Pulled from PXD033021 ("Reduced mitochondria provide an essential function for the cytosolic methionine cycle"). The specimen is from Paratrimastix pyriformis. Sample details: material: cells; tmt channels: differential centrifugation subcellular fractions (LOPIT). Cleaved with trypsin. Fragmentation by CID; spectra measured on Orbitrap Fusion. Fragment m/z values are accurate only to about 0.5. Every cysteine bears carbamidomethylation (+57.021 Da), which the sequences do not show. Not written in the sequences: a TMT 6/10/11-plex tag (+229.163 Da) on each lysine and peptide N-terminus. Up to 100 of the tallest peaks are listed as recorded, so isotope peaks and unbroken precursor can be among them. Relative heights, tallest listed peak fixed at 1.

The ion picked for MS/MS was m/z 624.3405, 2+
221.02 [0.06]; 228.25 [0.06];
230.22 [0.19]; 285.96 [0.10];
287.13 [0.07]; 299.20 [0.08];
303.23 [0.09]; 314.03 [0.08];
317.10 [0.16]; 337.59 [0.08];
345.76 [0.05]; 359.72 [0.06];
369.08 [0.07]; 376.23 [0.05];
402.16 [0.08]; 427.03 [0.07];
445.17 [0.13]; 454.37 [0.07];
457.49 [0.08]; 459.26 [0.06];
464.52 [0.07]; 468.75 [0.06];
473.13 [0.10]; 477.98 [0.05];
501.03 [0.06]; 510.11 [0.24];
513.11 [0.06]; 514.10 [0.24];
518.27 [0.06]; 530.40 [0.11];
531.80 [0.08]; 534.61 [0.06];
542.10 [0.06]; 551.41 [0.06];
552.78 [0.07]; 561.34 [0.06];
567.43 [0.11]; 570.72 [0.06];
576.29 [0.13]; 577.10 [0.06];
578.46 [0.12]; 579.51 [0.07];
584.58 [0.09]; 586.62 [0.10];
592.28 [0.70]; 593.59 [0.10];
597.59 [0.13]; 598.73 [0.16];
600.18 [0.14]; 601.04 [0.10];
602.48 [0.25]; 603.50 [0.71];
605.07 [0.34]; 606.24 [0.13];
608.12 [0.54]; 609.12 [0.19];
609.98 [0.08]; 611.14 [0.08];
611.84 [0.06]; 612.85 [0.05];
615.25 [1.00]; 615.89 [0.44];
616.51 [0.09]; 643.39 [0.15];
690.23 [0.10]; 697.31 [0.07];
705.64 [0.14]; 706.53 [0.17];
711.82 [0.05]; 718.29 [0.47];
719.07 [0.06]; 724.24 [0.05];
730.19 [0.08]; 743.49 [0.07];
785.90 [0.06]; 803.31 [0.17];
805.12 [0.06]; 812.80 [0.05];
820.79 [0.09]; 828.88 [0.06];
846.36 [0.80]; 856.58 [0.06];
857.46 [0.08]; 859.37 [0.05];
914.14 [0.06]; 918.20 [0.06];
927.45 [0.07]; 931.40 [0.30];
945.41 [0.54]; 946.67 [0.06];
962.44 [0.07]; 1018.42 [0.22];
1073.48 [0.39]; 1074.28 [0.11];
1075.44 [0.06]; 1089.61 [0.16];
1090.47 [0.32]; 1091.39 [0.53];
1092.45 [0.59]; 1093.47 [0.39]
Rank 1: SQCIQVQR
Confidence: 99%
Modifications: only the fixed ones | Formula: C48[13C]4H91N16[15N]O16S | Share of listed intensity explained: 30% | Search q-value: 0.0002 | Organism: Paratrimastix pyriformis | Precursor neutral mass: 1246.666 Da | Order not shown by the fragments: none
Fragment assignments:
303.23 → y2
402.16 → y3
643.39 → y5
803.31 → y6
931.40 → y7
317.10 → b1
445.17 → b2
605.07 → b3
718.29 → b4
846.36 → b5
945.41 → b6
1073.48 → b7
927.45 → b6-H2O
615.25 → prec-H2O²⁺
606.24 → b3 M+1